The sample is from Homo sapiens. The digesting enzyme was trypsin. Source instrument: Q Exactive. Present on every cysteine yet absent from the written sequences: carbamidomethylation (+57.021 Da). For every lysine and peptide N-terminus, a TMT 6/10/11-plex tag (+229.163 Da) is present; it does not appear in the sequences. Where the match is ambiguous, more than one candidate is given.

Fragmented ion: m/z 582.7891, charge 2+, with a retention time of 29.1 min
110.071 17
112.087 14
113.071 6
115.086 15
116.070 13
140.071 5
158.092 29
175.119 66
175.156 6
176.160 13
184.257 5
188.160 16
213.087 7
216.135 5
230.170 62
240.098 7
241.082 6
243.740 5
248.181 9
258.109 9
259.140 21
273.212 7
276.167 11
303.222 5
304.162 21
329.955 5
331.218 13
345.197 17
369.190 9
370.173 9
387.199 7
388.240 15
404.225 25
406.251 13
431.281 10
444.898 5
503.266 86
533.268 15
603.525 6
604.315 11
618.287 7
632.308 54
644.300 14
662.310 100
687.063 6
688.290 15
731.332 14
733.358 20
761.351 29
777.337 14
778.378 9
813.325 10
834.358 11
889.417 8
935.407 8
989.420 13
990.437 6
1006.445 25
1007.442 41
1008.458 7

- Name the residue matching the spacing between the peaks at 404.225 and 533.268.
  They sit 129.043 apart, and that matches glutamate (E) (residue mass 129.043).

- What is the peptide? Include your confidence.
  1. TGN(deam)EEQTR (99%)

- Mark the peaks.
    112.09 imm(R-NH3)
  158.09 y1-NH3
  175.12 y1
  230.17 tag ion
  240.10 internal EQ-H2O
  258.11 internal EQ
  259.14 y2-NH3
  276.17 y2
  303.22 a1
  331.22 b1
  387.20 y3-NH3
  388.24 b2
  404.23 y3
  503.27 b3
  533.27 y4
  604.32 a4
  632.31 b4
  644.30 y5-H2O
  662.31 y5
  733.36 a5
  761.35 b5
  777.34 y6
  834.36 y7
  889.42 b6

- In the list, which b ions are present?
  b1, b2, b3, b4, b5 and b6.